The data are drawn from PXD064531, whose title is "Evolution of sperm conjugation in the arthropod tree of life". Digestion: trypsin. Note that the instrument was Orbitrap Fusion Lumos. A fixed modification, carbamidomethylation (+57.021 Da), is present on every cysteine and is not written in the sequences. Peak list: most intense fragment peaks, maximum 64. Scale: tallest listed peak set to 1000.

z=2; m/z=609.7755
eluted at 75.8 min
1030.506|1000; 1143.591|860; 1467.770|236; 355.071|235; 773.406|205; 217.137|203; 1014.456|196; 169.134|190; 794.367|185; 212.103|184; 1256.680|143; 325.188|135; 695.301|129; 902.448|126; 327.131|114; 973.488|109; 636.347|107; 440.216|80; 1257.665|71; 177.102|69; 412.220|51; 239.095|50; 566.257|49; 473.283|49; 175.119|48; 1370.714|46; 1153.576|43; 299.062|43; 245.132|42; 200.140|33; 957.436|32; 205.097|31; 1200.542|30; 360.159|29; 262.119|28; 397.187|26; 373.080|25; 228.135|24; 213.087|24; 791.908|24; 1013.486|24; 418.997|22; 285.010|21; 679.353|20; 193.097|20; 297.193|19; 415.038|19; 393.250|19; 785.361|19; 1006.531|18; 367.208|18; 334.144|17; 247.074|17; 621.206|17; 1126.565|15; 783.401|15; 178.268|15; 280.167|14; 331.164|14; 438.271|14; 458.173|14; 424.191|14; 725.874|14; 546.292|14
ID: GFGYVEFEDR - high, 90%
Modifications: none
Molecular formula: C56H75N13O18
Share of listed intensity explained: 13%
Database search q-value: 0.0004
Protein: RRM domain-containing protein (g.27791, A0A1B6ENQ7)
Position in protein: 122-131
Precursor neutral mass: 1217.536 Da
Residues the ladder does not order: G1-F2, F7-D9
Assignments: 175.12: y1, 566.26: y4, 695.30: y5, 794.37: y6, 957.44: y7, 1014.46: y8, 205.10: b2, 262.12: b3, 177.10: a2
Probable co-eluting peptide: IMDPNIIGAEHYNIAR, charge 3, m/z 609.65; its peaks: 245.13: b2, 360.16: b3, 473.28: y4, 636.35: y5, 773.41: y6, 902.45: y7, 973.49: y8, 1030.51: y9, 1143.59: y10, 1256.68: y11, 1370.71: y12, 1467.77: y13